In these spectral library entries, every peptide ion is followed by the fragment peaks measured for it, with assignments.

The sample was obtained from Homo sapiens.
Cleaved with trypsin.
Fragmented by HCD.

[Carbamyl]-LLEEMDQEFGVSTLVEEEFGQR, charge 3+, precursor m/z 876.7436
215.139	65	int(TL)
227.175	63	?
241.082	54	int(EE-H2O)
242.186	63	a2
243.134	198	int(LE)
244.093	54	int(DQ)
259.092	176	int(EE)
270.181	533	b2
303.177	99	y2
356.218	77	?
360.199	317	y3
372.176	219	int(LEE)
373.134	63	int(DQE)
399.224	335	b3
485.261	53	?
504.174	71	int(EMDQ)
507.267	317	y4
528.267	331	b4
615.207	49	?
618.236	50	?
633.217	59	?
636.310	267	y5
659.308	77	b5
676.294	56	?
762.261	54	?
765.353	436	y6
894.395	936	y7
993.464	999	y8
1031.435	207	b8
1079.433	65	?
1106.549	269	y9
1178.505	75	b9
1192.521	54	?
1207.594	215	y10
1235.521	56	b10
1258.608	89	?
1294.628	571	y11
1393.694	75	y12
1450.718	216	y13
1597.789	133	y14
Probability: 0.99